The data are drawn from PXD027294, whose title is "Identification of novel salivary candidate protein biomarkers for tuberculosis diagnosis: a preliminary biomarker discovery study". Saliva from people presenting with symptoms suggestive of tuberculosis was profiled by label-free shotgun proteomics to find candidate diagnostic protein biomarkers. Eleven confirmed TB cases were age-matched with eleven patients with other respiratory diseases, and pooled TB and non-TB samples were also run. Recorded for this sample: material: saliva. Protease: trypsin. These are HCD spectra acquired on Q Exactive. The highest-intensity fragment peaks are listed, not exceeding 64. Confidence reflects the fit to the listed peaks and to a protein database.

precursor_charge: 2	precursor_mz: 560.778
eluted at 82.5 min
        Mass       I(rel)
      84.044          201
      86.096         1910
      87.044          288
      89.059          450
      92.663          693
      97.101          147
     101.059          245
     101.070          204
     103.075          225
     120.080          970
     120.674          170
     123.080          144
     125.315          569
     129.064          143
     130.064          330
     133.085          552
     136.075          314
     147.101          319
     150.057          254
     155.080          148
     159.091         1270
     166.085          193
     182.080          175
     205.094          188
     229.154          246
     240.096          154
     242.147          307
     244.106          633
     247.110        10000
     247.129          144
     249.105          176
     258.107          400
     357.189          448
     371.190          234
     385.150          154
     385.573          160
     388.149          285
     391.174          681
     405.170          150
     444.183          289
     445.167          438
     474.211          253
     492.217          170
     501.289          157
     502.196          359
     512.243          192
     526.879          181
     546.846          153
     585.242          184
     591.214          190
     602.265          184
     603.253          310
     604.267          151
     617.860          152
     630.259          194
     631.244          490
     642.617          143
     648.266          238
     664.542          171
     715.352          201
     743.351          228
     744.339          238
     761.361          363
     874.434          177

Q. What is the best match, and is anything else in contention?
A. QEFGWLIPM
ID confidence: confident, 99%

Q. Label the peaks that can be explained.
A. 84.044 [E-H2O immonium], 86.096 [L/I immonium], 101.070 [a1], 120.080 [F immonium], 150.057 [y1], 159.091 [W immonium], 205.094 [internal FG], 240.096 [b2-H2O], 244.106 [internal GW], 247.110 [y2], 258.107 [b2], 357.189 [internal GWL], 388.149 [b3-NH3], 391.174 [internal FGW], 405.170 [b3], 444.183 [b4-H2O], 445.167 [b4-NH3], 630.259 [b5-H2O], 631.244 [b5-NH3], 648.266 [b5], 743.351 [b6-H2O], 744.339 [b6-NH3], 761.361 [b6], 874.434 [b7]

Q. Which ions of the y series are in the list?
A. y1 and y2.